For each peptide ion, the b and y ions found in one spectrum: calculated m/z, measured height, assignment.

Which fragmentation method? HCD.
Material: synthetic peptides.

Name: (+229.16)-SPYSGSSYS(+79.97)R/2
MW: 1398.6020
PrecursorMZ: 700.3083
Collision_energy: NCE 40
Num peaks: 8
175.119 48 y1
317.202 100 b1
577.318 18 b3
664.350 13 b4
721.372 17 b5
808.404 18 b6
895.436 12 b7
1058.499 3 b8

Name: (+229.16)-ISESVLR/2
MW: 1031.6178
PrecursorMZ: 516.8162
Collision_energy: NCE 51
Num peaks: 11
175.119 100 y1
288.203 10 y2
343.254 34 b1
387.271 3 y3
430.286 27 b2
474.303 16 y4
559.329 64 b3
603.346 3 y5
646.361 47 b4
690.378 9 y6
745.429 2 b5

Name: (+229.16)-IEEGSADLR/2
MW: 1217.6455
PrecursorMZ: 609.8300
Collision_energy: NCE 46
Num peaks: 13
175.119 48 y1
288.203 100 y2
343.254 13 b1
403.230 1 y3
472.297 14 b2
601.339 8 b3
618.321 5 y6
658.361 9 b4
745.393 8 b5
747.363 2 y7
816.430 2 b6
876.406 2 y8
931.457 8 b7

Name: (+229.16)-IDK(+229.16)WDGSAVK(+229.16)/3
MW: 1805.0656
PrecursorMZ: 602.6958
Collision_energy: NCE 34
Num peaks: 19
343.254 5 b1
376.276 11 y1
408.273 5 b3(2+)
458.281 15 b2
475.344 5 y2
501.313 6 b4(2+)
546.381 4 y3
558.826 100 b5(2+)
587.337 4 b6(2+)
630.853 6 b7(2+)
633.413 3 y4
666.372 9 b8(2+)
674.903 23 y8(2+)
690.435 46 y5
715.906 10 b9(2+)
732.417 14 y9(2+)
805.462 6 y6
991.541 4 y7
1116.645 2 b5

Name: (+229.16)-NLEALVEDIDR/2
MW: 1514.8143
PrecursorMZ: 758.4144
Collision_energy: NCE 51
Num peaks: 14
175.119 100 y1
290.146 9 y2
324.153 3 y5(2+)
344.213 61 b1
403.230 32 y3
457.297 24 b2
518.257 7 y4
586.340 69 b3
647.299 2 y5
657.377 48 b4
746.368 1 y6
770.461 14 b5
859.452 1 y7
930.489 2 y8

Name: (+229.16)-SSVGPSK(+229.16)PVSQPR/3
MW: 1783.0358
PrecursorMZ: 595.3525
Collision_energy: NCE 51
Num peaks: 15
175.119 44 y1
272.172 45 y2
317.202 52 b1
400.230 10 y3
404.234 100 b2
487.262 16 y4
503.303 47 b3
551.337 27 b7(2+)
560.324 66 b4
564.340 3 y8(2+)
586.331 8 y5
641.377 8 y10(2+)
683.383 44 y6
744.409 16 b6
1281.748 3 y10

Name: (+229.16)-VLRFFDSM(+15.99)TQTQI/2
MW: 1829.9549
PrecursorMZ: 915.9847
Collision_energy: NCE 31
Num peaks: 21
260.160 25 y2
329.239 17 b1
361.208 30 y3
442.323 7 b2
489.267 5 y4
504.297 49 b6(2+)
547.813 6 b7(2+)
598.424 11 b3
621.331 7 b8(2+)
671.855 12 b9(2+)
735.884 56 b10(2+)
786.408 69 b11(2+)
824.382 9 y7
850.437 100 b12(2+)
892.561 11 b5
1007.588 56 b6
1094.620 5 b7
1241.655 6 b8
1342.703 6 b9
1470.761 8 b10
1571.809 4 b11

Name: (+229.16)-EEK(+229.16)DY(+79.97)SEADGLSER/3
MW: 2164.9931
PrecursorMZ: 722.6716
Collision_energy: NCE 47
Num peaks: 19
175.119 79 y1
304.162 10 y2
359.213 28 b1
391.194 10 y3
423.260 6 b3(2+)
480.774 40 b4(2+)
488.255 18 b2
504.278 5 y4
561.299 100 y5
602.289 4 b5(2+)
645.805 4 b6(2+)
676.326 5 y6
710.326 7 b7(2+)
745.844 2 b8(2+)
747.363 10 y7
831.869 2 b10(2+)
876.406 3 y8
963.438 4 y9
1206.467 3 y10

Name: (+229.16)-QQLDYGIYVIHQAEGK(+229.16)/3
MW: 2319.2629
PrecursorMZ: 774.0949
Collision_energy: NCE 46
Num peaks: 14
358.229 41 b1
376.276 52 y1
433.297 43 y2
486.287 47 b2
562.340 20 y3
599.371 18 b3
633.377 41 y4
714.398 100 b4
761.435 15 y5
877.462 26 b5
898.494 6 y6
934.483 99 b6
1047.567 34 b7
1210.631 12 b8

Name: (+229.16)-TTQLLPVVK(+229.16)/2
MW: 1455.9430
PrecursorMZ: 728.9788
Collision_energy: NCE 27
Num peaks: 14
331.218 13 b1
376.276 28 y1
432.266 11 b2
475.344 11 y2
560.324 17 b3
671.465 100 y4
673.408 34 b4
784.549 25 y5
786.492 83 b5
897.633 9 y6
982.613 6 b7
1025.692 2 y7
1081.682 8 b8
1126.740 8 y8

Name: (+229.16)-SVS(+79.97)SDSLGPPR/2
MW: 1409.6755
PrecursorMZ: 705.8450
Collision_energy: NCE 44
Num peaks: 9
175.119 67 y1
272.172 11 y2
317.202 74 b1
369.224 34 y3
416.271 22 b2
426.246 29 y4
539.330 15 y5
626.362 100 y6
828.421 6 y8